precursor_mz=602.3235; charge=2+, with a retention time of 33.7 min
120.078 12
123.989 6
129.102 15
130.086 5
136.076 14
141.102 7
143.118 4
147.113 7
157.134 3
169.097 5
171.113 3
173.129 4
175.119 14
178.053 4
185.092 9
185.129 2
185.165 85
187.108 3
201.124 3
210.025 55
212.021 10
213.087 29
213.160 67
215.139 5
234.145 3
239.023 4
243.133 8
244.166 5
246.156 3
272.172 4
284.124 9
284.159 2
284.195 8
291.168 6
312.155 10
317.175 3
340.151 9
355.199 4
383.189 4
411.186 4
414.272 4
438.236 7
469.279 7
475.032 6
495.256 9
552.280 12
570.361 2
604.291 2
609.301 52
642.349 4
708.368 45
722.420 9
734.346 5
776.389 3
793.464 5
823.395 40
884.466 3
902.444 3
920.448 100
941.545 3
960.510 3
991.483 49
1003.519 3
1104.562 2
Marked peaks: 129.102: y1-H2O; 130.086: y1-NH3; 141.102: int. AP-CO; 147.113: y1; 157.134: int. IA-CO; 169.097: int. AP; 185.092: int. PD-CO; 185.129: int. IA; 185.165: a2; 213.087: int. PD; 213.160: b2; 234.145: y2; 284.124: int. APD; 284.195: b3; 291.168: y3; 312.155: int. PDV; 438.236: y4; 495.256: y5; 552.280: y6; 609.301: y7; 708.368: y8; 823.395: y9; 902.444: y10-H2O; 920.448: y10; 991.483: y11; 1104.562: y12
Proposed sequence: VIAPDVGGGFGSK
Chance of being right: 0.99
Other possibilities: none close
Modified residues: none
Molecular formula: C54H86N14O17
Bonds covered: 12 of 12
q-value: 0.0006

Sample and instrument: Digestion: trypsin. Acquired on Q Exactive.